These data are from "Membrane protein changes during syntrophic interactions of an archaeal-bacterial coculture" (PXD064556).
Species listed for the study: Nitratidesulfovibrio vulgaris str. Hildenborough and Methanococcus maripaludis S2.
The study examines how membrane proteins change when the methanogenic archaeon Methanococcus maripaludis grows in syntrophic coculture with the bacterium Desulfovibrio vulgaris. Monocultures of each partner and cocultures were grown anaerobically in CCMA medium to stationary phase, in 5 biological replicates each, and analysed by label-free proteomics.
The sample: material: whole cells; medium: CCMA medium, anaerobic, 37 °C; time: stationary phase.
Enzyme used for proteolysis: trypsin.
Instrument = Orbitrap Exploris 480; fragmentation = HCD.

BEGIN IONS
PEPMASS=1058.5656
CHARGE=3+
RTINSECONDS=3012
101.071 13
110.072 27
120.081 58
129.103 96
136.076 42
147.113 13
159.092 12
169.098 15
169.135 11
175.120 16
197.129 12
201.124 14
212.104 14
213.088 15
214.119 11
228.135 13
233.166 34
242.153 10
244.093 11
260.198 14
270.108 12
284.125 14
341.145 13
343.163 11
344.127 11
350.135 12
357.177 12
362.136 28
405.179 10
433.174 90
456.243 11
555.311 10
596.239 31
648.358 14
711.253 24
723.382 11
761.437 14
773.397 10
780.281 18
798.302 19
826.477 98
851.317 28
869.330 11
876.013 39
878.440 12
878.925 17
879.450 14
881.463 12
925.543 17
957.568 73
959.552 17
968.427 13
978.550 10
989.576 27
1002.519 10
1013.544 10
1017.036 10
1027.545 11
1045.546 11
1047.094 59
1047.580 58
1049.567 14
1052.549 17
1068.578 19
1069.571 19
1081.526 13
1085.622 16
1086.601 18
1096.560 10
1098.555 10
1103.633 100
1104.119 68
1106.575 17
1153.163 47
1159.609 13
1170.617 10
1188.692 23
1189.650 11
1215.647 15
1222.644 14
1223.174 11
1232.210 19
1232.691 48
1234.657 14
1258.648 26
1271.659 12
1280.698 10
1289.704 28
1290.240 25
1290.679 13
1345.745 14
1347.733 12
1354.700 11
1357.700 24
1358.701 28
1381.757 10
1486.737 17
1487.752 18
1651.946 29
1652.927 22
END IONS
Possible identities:
- [Gln->pyro-Glu]-QSYAYDSAVLDQVVPALVLRPTETEQLGK, 0.90
Calculated monoisotopic mass: 3172.6292 Da | Precursor error: +14.4 ppm | Intensity explained: 45% | Protein match: Glycolate oxidase, subunit GlcD (glcD, Q726S9) | Precursor neutral mass: 3172.675 Da
Marked peaks:
  101.071 immonium Q
  129.103 y(1)-H2O
  136.076 immonium Y
  147.113 y(1)
  343.163 int. DQV
  344.127 b(3)-H2O
  350.135 int. AYD
  357.177 int. LDQ
  362.136 b(3)
  405.179 a(4)
  433.174 b(4)
  596.239 b(5)
  711.253 b(6)
  780.281 b(7)-H2O
  798.302 b(7)
  826.477 y(15)^2+
  851.317 b(8)-H2O
  869.330 b(8)
  876.013 y(16)^2+
  925.543 y(17)^2+
  989.576 y(18)^2+
  1002.519 y(9)
  1047.094 y(19)^2+
  1052.549 precursor-H2O^3+
  1103.633 y(20)^2+
  1153.163 y(21)^2+
  1188.692 y(22)^2+
  1223.174 y(23)-H2O^2+
  1232.210 y(23)^2+
  1280.698 y(24)-H2O^2+
  1289.704 y(24)^2+
  1651.946 y(15)
Probable second peptide in the scan: APLLFMAHYDVVEGPDALFQPVLSDSVLK [z=3] - b(2) 169.098, y(2) 260.198, y(6) 648.358, y(9) 957.568, y(10) 1085.622, y(11) 1232.691, b(12) 1357.700